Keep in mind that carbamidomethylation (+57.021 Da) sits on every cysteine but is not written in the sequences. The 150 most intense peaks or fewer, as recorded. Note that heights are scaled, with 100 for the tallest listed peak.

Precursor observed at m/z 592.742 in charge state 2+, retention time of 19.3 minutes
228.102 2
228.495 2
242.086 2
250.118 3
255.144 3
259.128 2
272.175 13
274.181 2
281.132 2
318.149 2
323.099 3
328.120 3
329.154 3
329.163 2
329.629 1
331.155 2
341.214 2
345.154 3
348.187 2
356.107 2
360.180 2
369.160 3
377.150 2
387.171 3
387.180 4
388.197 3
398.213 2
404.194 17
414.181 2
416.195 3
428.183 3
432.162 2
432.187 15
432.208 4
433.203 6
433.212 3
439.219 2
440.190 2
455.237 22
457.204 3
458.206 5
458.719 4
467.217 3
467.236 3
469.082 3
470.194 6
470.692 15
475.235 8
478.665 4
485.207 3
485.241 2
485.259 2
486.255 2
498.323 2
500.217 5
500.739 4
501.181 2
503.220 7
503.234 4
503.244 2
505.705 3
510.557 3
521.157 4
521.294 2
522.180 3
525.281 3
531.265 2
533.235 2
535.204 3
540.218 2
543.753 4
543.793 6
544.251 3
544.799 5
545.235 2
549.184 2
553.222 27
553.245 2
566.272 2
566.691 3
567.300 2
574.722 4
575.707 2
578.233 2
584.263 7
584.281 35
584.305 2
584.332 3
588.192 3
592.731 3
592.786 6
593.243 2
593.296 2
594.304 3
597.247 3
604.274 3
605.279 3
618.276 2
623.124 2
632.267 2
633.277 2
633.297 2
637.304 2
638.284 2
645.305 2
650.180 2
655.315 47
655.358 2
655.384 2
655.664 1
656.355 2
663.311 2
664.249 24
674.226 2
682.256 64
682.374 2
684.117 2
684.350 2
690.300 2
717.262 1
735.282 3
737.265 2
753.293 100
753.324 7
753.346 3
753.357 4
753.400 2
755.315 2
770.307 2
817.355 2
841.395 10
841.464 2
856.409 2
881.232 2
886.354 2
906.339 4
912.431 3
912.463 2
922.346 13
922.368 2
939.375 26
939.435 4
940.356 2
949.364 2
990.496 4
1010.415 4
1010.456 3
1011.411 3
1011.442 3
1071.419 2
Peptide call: SSAWAEGGS(ph)PR - 99%
Chemical formula: C46H70N15O20P
Calculated mass: 1183.4659 Da
Share of listed intensity explained: 60%
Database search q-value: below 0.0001
Protein match: Junction-mediating and -regulatory protein (JMY, Q8N9B5)
Precursor neutral mass: 1183.469 Da
Annotated peaks: 228.102 b3-H2O | 255.144 y2-NH3 | 272.175 y2 | 329.163 int AWA | 345.154 int SAW | 377.150 y7^2 | 398.213 y4-H3PO4 | 404.194 a4 | 414.181 b4-H2O | 416.195 int SAWA | 432.187 b4 | 455.237 y5-H3PO4 | 458.206 int AWAE | 470.194 y8^2 | 485.207 b5-H2O | 503.220 b5 | 505.705 y9^2 | 535.204 y5-H2O | 540.218 y10-H2O^2 | 543.753 p-H3PO4^2 | 544.251 p-H3PO4^2 M+1 | 553.222 y5 | 584.281 y6-H3PO4 | 604.274 a6 | 632.267 b6 | 655.315 y7-H3PO4 | 664.249 y6-H2O | 682.256 y6 | 735.282 y7-H2O | 753.293 y7 | 841.395 y8-H3PO4 | 912.431 y9-H3PO4 | 922.346 y8-NH3 | 939.375 y8 | 1010.415 y9 | 1011.411 y9 M+1

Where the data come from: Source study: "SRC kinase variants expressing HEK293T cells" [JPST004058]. Source species: Homo sapiens. The sample: strain: HEK293T; material: cell lysate; extract: TiO2 phosphopeptide enrichment. The proteins were cleaved with trypsin.